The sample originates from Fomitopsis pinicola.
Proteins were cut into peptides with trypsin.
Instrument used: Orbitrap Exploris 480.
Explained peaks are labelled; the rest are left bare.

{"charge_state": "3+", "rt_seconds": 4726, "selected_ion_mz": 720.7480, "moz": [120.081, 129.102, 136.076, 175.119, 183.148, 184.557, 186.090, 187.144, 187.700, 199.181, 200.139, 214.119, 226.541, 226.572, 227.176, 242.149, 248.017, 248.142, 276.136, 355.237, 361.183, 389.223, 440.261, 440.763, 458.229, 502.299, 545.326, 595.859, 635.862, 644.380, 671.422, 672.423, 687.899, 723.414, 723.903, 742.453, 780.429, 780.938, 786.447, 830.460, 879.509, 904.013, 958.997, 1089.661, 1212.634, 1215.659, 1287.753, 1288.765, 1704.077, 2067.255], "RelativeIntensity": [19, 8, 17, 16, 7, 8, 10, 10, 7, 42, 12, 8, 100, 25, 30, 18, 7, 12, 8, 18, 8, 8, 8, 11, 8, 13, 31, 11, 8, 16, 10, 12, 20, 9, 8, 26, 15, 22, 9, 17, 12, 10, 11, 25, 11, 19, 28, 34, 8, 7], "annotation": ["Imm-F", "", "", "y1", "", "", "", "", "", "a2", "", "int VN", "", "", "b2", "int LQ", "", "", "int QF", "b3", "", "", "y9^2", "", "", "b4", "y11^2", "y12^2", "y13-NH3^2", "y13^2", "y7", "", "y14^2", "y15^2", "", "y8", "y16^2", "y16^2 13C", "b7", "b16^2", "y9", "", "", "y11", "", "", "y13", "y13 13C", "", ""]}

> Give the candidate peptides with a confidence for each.
LLQFVNASPTPLHAVAAAALR, near certain

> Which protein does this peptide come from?
aspartyl aminopeptidase (DAEQUDRAFT_724122, A0A165S6C5, Daedalea quercina), residues 13 to 33; it is shared, with other genes numbering 1.

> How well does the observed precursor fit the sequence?
The calculated value is m/z 720.7478, and the resulting error is +0.3 ppm.

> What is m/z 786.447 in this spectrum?
m/z 786.447, ion b7, the first 7 residues (LLQFVNA), charge 1+.

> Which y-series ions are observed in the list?
y1, y7, y8, y9, y11, y12, y13, y14, y15 and y16.